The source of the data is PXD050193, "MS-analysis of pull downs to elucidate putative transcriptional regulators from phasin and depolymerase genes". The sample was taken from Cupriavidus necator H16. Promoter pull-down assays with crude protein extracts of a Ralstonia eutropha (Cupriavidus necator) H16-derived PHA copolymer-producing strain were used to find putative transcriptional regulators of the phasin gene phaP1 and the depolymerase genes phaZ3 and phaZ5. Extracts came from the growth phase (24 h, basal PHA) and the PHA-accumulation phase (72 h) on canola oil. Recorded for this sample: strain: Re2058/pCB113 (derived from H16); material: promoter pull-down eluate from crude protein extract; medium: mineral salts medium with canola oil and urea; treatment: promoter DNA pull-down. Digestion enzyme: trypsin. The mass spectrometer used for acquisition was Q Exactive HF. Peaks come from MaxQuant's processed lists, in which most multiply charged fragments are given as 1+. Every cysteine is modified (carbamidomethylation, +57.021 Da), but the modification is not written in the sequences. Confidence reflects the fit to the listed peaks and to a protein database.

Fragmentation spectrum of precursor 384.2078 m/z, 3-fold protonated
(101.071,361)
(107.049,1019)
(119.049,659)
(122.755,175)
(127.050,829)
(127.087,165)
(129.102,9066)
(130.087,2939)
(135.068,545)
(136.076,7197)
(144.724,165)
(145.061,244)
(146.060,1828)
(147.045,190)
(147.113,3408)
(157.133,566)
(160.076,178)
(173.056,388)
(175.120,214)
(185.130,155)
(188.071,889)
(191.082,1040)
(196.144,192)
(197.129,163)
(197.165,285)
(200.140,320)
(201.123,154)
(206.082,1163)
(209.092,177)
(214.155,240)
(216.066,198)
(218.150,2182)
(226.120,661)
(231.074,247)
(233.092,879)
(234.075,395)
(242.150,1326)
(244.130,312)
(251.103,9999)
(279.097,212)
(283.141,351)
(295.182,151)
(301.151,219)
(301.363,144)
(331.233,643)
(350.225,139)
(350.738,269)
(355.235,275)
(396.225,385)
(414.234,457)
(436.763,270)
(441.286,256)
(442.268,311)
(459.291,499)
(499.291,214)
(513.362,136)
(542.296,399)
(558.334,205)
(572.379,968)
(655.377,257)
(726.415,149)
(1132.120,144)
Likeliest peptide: DYGDKLQIAK
Certainty: 0.99
Not ruled out: none
PTMs: none
Calculated mass: 1149.6030 Da
Mass error: -1.2 ppm
Explained intensity: 74%
Bond coverage: 7 of 9
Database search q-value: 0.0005
From protein: Thioredoxin (trxA, Q0K932)
Position in protein: 49-58
Taxon: Cupriavidus necator
Precursor neutral mass: 1149.602 Da
Peaks accounted for:
101.071 Q immonium
129.102 y1-18
130.087 y1-17
136.076 Y immonium
145.061 internal GD-28
147.113 y1
157.133 internal IA-28
173.056 internal GD
185.130 internal IA
200.140 y2-18
201.123 y2-17
214.155 internal LQ-28
218.150 y2
242.150 internal LQ
244.130 internal DK
251.103 a2
279.097 b2
301.151 internal GDK
331.233 y3
350.738 y6^2+
355.235 internal LQI
414.234 internal GDKL
436.763 y8^2+
442.268 y4-17
459.291 y4
572.379 y5